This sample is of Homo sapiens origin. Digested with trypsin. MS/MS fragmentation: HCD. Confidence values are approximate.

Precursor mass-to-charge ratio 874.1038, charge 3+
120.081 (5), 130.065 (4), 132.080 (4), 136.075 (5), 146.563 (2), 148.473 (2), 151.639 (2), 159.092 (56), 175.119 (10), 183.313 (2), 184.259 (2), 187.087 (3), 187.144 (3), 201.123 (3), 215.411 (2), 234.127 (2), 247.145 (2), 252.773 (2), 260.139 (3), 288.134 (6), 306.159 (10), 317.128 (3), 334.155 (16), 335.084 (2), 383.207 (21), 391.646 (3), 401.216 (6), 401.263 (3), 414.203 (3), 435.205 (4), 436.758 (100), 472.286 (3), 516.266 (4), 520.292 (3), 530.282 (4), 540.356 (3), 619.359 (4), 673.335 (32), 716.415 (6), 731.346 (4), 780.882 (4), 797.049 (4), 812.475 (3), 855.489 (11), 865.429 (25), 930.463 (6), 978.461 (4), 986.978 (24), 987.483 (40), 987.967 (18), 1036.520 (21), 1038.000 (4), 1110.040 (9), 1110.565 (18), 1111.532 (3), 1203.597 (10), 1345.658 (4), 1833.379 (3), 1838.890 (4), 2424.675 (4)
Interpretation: LTWFVNEGLVDGWDDPRFPTVR as its M+1 isotope
How sure: very likely
Mods: none | Monoisotopic mass: 2618.2918 Da | Intensity explained: 74% | Cleavages seen: 9 of 21 | Organism: Homo sapiens | Neutral mass: 2619.290 Da (M+1 peak) | Order not fixed by the main ion series: L1-W3, N6-E7, G8-D11, G12-D15, P16-R17, P19-V21
Peak identities: 175.119: y(1), 472.286: y(4), 619.359: y(5), 436.758: y(7)^2, 1345.658: y(11), 673.335: y(11)^2, 865.429: y(15)^2, 986.978: y(17)^2, 1036.520: y(18)^2, 1110.040: y(19)^2, 401.216: b(3), 855.489: y(7)-NH3, 978.461: y(17)-NH3^2, 383.207: b(3)-H2O, 530.282: b(4)-H2O, 187.144: a(2), 201.123: internal-TV, 247.145: internal-FV, 260.139: internal-TW-CO, 288.134: internal-TW, 306.159: internal-WF-CO, 334.155: internal-WF, 120.081: Imm-F, 159.092: Imm-W, 987.483: y(17)^2 13C